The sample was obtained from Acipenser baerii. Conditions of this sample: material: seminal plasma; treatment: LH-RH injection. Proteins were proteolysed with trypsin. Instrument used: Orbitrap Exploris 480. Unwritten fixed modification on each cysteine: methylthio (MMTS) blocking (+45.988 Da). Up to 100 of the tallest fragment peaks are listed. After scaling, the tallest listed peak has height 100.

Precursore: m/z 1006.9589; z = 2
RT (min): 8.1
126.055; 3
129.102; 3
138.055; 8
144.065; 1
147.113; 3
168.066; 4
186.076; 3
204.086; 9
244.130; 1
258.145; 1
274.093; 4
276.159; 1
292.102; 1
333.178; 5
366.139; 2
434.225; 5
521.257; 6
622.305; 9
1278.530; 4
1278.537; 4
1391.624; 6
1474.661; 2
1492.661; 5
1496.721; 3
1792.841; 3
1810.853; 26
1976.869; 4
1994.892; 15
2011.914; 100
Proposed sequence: SN(+0.98)GQEYRGEQQITSTGEK
Estimated probability: 95%
PTMs: deamidation on N2; Intensity explained: 34%; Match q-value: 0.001; Neutral mass: 2011.903 Da
Peaks accounted for: 147.113 [y1]; 276.159 [y2]; 333.178 [y3]; 434.225 [y4]; 521.257 [y5]; 622.305 [y6]; 1496.721 [y13]; 1810.853 [y16]; 1278.537 [b11]; 1391.624 [b12]; 1492.661 [b13]; 129.102 [y1-H2O]; 258.145 [y2-H2O]; 1792.841 [y16-H2O]; 1474.661 [b13-H2O]